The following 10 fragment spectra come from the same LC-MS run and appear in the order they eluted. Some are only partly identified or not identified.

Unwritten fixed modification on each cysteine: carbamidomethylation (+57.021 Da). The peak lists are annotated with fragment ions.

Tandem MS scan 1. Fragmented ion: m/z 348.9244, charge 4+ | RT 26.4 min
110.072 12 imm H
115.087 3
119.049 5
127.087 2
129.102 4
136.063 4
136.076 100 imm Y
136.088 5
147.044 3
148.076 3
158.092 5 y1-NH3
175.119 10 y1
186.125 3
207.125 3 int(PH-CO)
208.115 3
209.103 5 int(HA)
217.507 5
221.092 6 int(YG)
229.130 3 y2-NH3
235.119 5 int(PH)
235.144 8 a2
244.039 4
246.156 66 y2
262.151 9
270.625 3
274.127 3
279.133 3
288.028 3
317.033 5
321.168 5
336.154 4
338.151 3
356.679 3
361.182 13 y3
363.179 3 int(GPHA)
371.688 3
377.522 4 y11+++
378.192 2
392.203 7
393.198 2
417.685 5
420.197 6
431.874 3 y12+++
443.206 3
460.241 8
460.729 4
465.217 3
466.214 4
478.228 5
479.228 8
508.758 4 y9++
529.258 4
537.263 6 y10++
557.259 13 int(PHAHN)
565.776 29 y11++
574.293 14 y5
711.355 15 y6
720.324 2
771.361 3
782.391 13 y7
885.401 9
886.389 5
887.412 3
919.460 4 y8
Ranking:
1. VYGGPHAHNVDAR (confidence 0.99)

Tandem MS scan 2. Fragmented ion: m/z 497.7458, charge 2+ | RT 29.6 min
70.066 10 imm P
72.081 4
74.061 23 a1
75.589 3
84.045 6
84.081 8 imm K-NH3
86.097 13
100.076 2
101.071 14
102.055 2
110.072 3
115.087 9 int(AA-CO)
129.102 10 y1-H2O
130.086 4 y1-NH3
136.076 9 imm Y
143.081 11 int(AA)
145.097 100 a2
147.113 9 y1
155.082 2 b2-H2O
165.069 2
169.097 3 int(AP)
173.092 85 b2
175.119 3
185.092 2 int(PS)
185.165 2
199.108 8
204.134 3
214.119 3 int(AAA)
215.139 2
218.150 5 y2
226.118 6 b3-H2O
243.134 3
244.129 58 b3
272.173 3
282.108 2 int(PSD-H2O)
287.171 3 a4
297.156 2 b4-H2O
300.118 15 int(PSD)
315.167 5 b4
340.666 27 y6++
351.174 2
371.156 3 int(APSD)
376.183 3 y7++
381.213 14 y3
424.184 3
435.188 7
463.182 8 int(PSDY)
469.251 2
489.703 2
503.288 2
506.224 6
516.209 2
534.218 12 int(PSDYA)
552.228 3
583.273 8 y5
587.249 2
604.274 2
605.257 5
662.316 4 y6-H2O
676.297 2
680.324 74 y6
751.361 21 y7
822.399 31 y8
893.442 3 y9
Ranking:
1. TAAAPSDYAK (confidence 0.99)

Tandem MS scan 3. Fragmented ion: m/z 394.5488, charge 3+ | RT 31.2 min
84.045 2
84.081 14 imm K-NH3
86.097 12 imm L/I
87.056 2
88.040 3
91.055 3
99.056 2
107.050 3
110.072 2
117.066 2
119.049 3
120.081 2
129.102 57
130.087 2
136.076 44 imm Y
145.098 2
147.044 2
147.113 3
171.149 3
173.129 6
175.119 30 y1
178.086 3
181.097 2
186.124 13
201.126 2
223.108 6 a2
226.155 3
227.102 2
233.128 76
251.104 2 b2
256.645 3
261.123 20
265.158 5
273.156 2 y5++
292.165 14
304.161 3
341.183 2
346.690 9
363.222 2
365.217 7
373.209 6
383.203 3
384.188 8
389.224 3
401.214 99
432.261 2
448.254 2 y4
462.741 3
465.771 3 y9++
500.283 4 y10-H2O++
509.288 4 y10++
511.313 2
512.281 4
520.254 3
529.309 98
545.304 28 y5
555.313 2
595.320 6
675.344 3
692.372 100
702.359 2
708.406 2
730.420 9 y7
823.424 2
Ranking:
1. YSSIGKPSSVR as its M+1 isotope (confidence 0.75)

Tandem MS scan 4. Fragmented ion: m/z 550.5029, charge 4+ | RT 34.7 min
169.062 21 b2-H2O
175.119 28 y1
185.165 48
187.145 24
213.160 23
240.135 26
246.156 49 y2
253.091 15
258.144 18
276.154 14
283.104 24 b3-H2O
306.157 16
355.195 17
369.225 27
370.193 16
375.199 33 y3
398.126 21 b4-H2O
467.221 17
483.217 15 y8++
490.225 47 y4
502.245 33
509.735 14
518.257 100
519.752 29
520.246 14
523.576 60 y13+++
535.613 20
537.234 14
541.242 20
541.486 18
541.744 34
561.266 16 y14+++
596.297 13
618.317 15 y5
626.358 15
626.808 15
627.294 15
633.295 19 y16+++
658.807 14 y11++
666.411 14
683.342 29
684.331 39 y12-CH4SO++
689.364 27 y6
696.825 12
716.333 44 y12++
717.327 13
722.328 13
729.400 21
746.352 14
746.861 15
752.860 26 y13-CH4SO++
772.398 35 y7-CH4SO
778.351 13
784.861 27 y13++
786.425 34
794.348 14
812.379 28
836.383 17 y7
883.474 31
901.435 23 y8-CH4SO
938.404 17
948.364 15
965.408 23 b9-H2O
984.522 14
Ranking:
1. EGNDTLHDTIHEM[+15.9949]AKDEAR as its M+1 isotope (confidence 0.99)

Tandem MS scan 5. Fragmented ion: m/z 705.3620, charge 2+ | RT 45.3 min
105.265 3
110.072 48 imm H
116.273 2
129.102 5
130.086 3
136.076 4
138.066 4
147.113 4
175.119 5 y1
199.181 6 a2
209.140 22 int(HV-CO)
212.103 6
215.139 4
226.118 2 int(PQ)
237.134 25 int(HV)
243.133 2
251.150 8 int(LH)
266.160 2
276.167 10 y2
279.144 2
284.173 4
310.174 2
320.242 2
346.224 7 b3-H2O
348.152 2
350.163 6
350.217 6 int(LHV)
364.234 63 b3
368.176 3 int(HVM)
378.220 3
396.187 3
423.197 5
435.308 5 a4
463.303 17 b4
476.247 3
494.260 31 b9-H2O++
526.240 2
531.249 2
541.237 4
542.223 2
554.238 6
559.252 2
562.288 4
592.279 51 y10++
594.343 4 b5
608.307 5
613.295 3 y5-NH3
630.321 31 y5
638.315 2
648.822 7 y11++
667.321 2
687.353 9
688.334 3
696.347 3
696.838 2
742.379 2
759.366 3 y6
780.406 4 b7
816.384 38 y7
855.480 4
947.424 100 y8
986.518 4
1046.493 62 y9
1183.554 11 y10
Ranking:
1. ILHVMGEPQETR (confidence 0.90)

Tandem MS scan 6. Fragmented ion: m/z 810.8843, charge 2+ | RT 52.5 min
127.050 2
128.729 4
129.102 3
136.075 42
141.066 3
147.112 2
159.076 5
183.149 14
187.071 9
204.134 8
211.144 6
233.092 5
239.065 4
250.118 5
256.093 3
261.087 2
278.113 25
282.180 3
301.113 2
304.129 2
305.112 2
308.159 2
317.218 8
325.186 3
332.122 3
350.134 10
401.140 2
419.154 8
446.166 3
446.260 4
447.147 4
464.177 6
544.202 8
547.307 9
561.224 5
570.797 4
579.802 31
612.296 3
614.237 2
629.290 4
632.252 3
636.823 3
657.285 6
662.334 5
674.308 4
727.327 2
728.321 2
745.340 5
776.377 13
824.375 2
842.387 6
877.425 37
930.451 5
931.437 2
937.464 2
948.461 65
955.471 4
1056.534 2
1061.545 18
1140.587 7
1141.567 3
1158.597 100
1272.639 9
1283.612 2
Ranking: unknown

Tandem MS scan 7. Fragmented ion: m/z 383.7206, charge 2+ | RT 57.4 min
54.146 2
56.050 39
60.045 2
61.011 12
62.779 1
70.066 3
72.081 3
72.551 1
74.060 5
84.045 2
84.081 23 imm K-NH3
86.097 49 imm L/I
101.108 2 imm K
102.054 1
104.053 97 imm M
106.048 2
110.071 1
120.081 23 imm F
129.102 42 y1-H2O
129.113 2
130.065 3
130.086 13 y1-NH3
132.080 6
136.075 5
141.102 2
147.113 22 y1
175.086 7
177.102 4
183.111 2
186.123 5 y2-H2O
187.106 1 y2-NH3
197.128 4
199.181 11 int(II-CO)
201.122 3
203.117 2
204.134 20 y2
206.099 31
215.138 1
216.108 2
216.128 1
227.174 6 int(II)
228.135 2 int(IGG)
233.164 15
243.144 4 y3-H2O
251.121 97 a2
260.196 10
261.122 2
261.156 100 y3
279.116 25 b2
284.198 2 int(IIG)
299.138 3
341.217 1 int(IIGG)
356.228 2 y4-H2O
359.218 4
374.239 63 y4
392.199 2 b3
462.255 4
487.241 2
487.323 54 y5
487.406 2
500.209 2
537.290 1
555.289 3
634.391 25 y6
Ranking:
1. MFIIGGK as its M+1 isotope (confidence 0.99)

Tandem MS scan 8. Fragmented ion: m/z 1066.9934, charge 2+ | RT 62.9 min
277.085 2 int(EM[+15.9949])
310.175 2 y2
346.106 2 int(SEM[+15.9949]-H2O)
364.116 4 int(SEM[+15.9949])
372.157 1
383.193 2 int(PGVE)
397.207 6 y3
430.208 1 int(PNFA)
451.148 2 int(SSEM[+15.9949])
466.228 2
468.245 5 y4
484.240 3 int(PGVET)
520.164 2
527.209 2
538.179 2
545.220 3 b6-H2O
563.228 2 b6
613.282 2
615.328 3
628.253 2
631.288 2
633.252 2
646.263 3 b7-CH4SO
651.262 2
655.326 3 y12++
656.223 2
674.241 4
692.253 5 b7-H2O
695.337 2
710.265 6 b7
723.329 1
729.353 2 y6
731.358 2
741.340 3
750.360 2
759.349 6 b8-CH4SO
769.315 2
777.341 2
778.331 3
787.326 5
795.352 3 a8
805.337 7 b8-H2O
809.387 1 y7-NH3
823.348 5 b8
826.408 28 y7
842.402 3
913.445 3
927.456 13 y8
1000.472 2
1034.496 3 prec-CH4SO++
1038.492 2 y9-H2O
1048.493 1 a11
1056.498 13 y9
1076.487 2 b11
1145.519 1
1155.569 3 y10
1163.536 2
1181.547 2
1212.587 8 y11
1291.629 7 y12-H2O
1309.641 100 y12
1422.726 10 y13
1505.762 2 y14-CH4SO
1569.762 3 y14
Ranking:
1. ATSSSEM[+15.9949]LPGVETPNFASYK as its M+1 isotope (confidence 0.99)

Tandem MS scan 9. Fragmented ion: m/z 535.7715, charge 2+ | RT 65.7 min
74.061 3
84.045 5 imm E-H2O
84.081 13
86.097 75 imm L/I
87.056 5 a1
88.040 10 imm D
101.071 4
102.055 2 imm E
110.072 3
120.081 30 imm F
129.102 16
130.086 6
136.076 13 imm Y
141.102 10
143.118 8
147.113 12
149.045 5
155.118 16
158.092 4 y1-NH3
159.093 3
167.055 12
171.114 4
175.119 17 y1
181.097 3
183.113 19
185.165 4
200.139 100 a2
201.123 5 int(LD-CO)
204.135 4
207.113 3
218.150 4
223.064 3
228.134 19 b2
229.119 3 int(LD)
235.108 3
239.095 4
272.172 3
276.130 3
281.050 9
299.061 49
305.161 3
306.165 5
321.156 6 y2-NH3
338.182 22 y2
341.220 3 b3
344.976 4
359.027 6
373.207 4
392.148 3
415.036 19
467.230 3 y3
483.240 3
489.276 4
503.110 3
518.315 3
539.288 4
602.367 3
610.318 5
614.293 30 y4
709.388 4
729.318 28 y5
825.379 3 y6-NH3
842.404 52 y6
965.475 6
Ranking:
1. NILDFEYR as its M+1 isotope (confidence 0.99)

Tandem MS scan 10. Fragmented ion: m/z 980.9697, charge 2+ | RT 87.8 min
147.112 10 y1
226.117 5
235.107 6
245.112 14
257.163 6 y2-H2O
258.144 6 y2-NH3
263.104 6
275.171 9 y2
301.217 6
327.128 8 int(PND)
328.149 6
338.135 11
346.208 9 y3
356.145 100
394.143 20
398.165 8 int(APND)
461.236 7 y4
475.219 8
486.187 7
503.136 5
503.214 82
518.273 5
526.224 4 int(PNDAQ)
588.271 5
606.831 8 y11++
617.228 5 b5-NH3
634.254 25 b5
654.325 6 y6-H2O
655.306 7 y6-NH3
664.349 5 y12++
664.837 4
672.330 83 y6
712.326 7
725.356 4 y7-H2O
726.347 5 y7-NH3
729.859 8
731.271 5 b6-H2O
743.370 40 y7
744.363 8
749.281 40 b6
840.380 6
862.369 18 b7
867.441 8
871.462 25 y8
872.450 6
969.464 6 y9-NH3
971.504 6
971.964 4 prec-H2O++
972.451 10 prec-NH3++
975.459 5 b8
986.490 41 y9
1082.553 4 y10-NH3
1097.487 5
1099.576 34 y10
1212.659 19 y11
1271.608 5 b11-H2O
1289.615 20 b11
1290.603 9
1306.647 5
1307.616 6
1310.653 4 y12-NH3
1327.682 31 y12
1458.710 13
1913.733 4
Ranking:
1. LDQ[-17.0265]FM[+15.9949]DLIDKAPNDAQK (confidence 0.70)

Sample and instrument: Sample: Segatella baroniae B14. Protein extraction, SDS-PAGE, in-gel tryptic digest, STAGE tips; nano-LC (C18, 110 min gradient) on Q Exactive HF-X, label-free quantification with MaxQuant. Sample conditions: strain: B14; material: cells; medium: M2-B. Protein cleavage by trypsin. The fragments were produced by HCD.